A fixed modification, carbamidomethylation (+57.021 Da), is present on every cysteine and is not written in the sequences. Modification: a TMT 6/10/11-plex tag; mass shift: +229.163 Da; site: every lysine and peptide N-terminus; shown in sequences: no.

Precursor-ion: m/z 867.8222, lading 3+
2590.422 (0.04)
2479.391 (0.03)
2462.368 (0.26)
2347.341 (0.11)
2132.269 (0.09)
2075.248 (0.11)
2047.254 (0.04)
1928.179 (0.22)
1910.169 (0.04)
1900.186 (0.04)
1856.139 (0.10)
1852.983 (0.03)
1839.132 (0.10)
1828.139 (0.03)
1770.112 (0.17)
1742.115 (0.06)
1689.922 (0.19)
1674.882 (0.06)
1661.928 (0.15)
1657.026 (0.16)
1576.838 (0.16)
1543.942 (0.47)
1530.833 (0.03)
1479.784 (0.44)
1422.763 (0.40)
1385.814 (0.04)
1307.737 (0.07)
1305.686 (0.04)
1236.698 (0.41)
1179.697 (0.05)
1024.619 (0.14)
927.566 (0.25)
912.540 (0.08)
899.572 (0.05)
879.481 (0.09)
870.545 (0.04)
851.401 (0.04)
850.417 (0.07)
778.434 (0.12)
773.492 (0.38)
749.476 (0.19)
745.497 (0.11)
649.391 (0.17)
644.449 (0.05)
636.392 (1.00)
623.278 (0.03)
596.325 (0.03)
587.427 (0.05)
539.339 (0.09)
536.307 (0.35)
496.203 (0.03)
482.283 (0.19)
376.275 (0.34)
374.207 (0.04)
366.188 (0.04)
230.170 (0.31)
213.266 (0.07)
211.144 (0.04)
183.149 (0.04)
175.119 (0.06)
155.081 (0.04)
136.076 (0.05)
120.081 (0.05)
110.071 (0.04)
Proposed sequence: KGEPGPPDADGPLYLPYK 0.99
Modifications: only the fixed ones
Calculated mass: 2600.4459 Da
Precursor error: -0.4 ppm
Bonds covered: 16 of 17
Observed mass: 2600.445 Da
Residues whose order the peaks leave open: P7-D8
Assignments:
y3 636.392
b11 1479.784
b8 1236.698
b10 1422.763
b3 773.492
y1 376.275
tag ion 230.170
b5 927.566
y4 749.476
b13 1689.922
b12 1576.838
a13 1661.928
b6 1024.619
a3 745.497
y2 539.339
y5 912.540
b9 1307.737
y13 1674.882
b1 587.427
a5 899.572
b2 644.449
imm Y 136.076
y8 1179.697
PL internal 211.144
b4 870.545
PLY internal 374.207
PL-CO internal 183.149
PG internal 155.081
b14 1852.983
PPDAD internal 496.203

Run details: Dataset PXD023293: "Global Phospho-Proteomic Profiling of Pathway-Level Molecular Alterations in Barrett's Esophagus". The sample analysed here came from Homo sapiens. Proteolysis was carried out with trypsin. Data acquired on Q Exactive HF-X. Note that fragments of known charge are reported as if singly charged.